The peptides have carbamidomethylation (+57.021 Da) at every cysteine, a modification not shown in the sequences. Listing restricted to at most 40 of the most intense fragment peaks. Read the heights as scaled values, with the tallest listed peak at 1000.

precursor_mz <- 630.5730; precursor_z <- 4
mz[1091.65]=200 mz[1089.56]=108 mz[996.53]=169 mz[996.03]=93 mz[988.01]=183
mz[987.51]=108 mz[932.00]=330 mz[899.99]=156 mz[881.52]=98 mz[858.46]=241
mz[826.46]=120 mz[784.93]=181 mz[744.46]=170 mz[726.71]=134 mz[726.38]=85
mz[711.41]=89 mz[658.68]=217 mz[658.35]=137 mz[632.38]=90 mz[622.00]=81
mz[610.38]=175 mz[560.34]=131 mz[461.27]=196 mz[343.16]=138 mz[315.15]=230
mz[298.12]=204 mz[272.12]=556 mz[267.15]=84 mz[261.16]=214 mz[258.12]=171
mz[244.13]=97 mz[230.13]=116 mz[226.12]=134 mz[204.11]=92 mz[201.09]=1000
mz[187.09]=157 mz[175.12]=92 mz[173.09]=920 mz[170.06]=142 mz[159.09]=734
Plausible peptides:
  AEAAWQFFM[Oxidation]SDKPLHLAVSLNK - 0.99
Mods: oxidation on M9 | Calculated mass: 2518.2679 Da | Precursor mass error: -2.0 ppm | Cleavages seen: 15 of 21 | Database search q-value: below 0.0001 | Protein match: S-arrestin (SAG, P10523) | Protein positions: 194-215 | Neutral mass: 2518.263 Da | Order taken from the database: A1-E2, S10-D11, P13-L14, L16-A17, S19-L20, N21-K22
Peak assignments:
159.09	W immonium
173.09	a2
201.09	b2
230.13	internal AW-CO
244.13	a3
258.12	internal AW
261.16	y2
272.12	b3
315.15	internal WQ
343.16	b4
461.27	y4
560.34	y5
610.38	y11++
711.41	y13++
726.38	y18+++
726.71	y18+++ 13C
744.46	y7
784.93	y14++
826.46	y15-CH4SO++
858.46	y15++
881.52	y8
899.99	y16-CH4SO++
932.00	y16++
987.51	y17-NH3++
988.01	y17-NH3++ 13C
996.03	y17++
996.53	y17++ 13C
1091.65	y10

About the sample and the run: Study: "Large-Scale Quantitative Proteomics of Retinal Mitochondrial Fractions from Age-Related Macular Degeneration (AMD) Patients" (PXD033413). Organism: Homo sapiens. Sample conditions: material: retinal pigment epithelium, organelle-enriched fraction; clinical group: early AMD (Minnesota Grading System stage 2). The enzyme used for digestion was trypsin. Instrument for these spectra: Orbitrap Fusion Lumos.